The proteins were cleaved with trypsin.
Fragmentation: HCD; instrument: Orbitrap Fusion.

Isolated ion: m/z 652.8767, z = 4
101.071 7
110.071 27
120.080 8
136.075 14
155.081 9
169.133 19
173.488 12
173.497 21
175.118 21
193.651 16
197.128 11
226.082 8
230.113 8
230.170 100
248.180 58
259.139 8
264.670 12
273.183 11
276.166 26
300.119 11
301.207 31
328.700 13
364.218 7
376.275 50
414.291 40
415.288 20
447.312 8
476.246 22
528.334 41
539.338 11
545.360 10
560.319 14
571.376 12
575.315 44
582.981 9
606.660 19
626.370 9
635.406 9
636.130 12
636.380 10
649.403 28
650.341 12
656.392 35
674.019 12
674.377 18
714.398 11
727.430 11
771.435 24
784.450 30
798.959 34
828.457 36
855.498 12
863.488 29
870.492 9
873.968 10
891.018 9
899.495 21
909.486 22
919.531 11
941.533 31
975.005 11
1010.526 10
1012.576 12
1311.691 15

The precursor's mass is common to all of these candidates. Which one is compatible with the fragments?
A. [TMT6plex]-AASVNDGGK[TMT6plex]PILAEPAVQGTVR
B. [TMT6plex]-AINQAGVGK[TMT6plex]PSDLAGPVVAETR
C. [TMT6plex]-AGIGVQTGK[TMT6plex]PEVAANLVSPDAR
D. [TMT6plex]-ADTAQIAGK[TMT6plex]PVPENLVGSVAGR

Choice B ([TMT6plex]-AINQAGVGK[TMT6plex]PSDLAGPVVAETR). Matched b and y fragment ions: 3 for A, 23 for B, 3 for C and 2 for D.

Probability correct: 0.99
Ion assignments:
ion	m/z
imm Q	101.071
int(GP)	155.081
int(PV-CO)	169.133
y1	175.118
int(PV)	197.128
y4-NH3 2+	230.113
tag ion	230.170
y2-NH3	259.139
y2	276.166
int(PSD)	300.119
b1	301.207
b2	414.291
int(GK[TMT6plex])	415.288
y4	476.246
b3	528.334
int(GVGK[TMT6plex])	571.376
y5	575.315
b9 2+	649.403
b4	656.392
y6	674.377
b5	727.430
y7	771.435
b6	784.450
b12 2+	798.959
y8	828.457
b13 2+	855.498
y15 2+	863.488
b14 2+	891.018
y9	899.495
b15 2+	919.531
y17 2+	941.533
y10	1012.576
y13	1311.691